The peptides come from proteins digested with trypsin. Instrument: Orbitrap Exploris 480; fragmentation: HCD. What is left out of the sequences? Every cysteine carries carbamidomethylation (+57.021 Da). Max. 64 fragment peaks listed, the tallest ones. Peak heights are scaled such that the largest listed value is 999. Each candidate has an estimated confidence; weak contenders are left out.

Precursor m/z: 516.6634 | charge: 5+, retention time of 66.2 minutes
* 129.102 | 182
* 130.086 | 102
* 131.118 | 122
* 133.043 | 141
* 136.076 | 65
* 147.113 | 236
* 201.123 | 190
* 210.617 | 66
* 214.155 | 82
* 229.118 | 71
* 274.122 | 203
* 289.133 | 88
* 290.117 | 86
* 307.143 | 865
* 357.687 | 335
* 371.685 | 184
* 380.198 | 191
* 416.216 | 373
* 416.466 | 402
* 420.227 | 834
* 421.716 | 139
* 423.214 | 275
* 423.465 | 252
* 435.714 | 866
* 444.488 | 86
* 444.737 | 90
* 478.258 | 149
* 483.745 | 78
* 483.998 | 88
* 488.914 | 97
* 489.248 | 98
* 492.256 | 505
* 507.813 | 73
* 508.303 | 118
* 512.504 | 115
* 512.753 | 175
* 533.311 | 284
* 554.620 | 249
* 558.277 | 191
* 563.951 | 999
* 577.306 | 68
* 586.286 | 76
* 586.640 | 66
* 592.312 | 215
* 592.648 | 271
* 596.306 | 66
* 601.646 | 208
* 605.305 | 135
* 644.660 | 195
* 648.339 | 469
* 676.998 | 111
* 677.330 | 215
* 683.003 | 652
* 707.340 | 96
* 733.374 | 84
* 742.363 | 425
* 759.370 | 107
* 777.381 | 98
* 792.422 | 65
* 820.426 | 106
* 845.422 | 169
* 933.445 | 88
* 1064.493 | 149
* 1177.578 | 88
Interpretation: ADRVYHQLMGHRPQLEN(+0.98)LLCK [99%]
Mods: deamidation on N17; Calculated monoisotopic mass: 2578.2897 Da; Precursor mass error: -3.5 ppm; Explained intensity: 63%; Bonds covered: 13 of 20
Marked peaks: y1-18 (129.102), y1-17 (130.086), immonium C(cam) (133.043), immonium Y (136.076), y1 (147.113), internal N(+0.98)L-28 (201.123), y3^2 (210.617), internal N(+0.98)L (229.118), internal LC (274.122), y2-18 (289.133), y2-17 (290.117), y2 (307.143), b6^2 (371.685), y3 (420.227), b7^2 (435.714), b8-17^2 (483.745), b12^3 (488.914), b12^3 M+1 (489.248), b8^2 (492.256), y4 (533.311), b14^3 (563.951), a5 (577.306), b10^2 (586.286), b15^3 (601.646), b5 (605.305), b16^3 (644.660), y5 (648.339), b17^3 (683.003), b6 (742.363), y6-18 (759.370), y6 (777.381), b14^2 (845.422)